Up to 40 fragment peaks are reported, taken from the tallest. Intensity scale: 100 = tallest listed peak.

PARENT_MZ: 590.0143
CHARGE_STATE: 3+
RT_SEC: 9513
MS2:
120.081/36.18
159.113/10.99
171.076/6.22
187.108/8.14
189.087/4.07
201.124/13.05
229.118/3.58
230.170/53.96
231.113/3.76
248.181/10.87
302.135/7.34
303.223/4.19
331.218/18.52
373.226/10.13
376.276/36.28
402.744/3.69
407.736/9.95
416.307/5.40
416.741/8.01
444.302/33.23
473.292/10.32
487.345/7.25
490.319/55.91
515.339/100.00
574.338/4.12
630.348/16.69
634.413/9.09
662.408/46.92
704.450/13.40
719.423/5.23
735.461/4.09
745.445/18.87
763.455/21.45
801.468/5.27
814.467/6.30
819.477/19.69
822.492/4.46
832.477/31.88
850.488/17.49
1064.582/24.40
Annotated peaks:
ion	m/z
y1 +K(+229.16)	376.276
y2 +N	490.319
y4 +LT	704.450
y5 +D	819.477
b1 +(+229.16)-T	331.218
b2 +L	444.302
b3 +A	515.339
b4 +F	662.408
b5 +T	763.455
b6 +S	850.488
b8 +VD	1064.582
y2-NH3	473.292
y3-NH3	574.338
y5-H2O	801.468
b5-H2O	745.445
b6-H2O	832.477
a1	303.223
a2	416.307
a3	487.345
a4	634.413
a5	735.461
a6	822.492
internal SV-CO	159.113
internal TS-H2O	171.076
internal SV	187.108
internal TS	189.087
internal DL-CO	201.124
internal DL	229.118
internal SVD	302.135
imm F	120.081
tag ion	230.170
Top hit: (+229.16)-TLAFTSVDLTNK(+229.16) [99%]
PTMs: a TMT 6/10/11-plex tag on the N-terminus and a TMT 6/10/11-plex tag on K12
Theoretical neutral mass: 1767.0184 Da
Bonds covered: 10 of 11
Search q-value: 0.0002
Measured neutral mass: 1767.021 Da

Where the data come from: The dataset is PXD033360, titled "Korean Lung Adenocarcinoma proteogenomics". The biological source of the sample is Homo sapiens. Experimental condition: material: lung tissue; clinical group: never-smoker lung adenocarcinoma without EGFR or ALK alteration; extract: tryptic peptides, high-pH reversed-phase fraction, global proteome; fraction: 19. The protease used was trypsin. Instrument and fragmentation method: Q Exactive, HCD.